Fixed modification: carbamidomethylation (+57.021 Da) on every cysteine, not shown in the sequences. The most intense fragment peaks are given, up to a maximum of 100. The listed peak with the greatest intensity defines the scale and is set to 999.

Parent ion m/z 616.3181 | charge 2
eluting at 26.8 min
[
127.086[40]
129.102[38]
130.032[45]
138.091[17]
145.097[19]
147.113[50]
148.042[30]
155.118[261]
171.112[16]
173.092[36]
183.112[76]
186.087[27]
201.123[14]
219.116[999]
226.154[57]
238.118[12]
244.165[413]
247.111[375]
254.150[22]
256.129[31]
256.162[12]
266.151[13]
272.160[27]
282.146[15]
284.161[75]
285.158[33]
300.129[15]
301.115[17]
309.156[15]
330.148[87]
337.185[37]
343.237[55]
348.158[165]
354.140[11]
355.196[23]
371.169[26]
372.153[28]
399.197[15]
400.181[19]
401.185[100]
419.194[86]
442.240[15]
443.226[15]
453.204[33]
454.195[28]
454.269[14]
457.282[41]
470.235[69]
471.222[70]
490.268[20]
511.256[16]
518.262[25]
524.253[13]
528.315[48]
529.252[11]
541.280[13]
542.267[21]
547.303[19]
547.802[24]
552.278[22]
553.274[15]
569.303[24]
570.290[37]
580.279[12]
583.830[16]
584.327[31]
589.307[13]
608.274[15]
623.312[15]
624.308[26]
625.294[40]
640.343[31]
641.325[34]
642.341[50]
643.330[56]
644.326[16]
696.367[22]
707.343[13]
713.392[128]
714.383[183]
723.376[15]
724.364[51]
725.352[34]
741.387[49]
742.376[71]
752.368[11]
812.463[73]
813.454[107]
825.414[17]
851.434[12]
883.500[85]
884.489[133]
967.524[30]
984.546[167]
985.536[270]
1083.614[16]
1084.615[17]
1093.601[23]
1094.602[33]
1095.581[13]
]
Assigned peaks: y1 = 147.11; y2 = 244.17; y3 = 343.24; y4 = 457.28; y5 = 528.32; y6 = 643.33; y7 = 714.38; y8 = 813.45; y9 = 884.49; y10 = 985.54; y11 = 1084.62; b2 = 247.11; b3 = 348.16; b4 = 419.19; b5 = 518.26; b6 = 589.31; y1-H2O = 129.10; y2-H2O = 226.15; y10-H2O = 967.52; b2-CH4SO = 183.11; b3-CH4SO = 284.16; b3-H2O = 330.15; b4-CH4SO = 355.20; b4-H2O = 401.19; b5-CH4SO = 454.27; b9-CH4SO = 825.41; a2 = 219.12; a5 = 490.27; prec-CH4SO++ = 584.33; int(TA-CO) = 145.10; int(AV) = 171.11; int(TA) = 173.09; int(AN) = 186.09; int(VT) = 201.12; int(VTA-H2O) = 254.15; int(VTA) = 272.16; int(ANV) = 285.16; int(N(+0.98)AN) = 301.12; int(AN(+0.98)AN) = 372.15; int(N(+0.98)ANV) = 400.18
Top hit: M(+15.99)VTAVAN(+0.98)ANVPK (98%)
Mods: oxidation on M1 and deamidation on N7
Precursor mass error: -5.0 ppm
Share of listed intensity explained: 65%
Cleavages seen: 11 of 11
Observed mass: 1230.622 Da
Order not fixed by the main ion series: none

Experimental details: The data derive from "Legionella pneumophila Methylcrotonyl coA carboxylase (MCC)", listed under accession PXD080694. The study's record names Legionella pneumophila subsp. pneumophila and Legionella pneumophila subsp. pneumophila str. Philadelphia 1. Recorded for this sample: strain: Philadelphia 1 (ATCC 33152); extract: StrepXT affinity purification, SDS-PAGE gel band. The digestion used trypsin. Spectrometer: Orbitrap Exploris 240.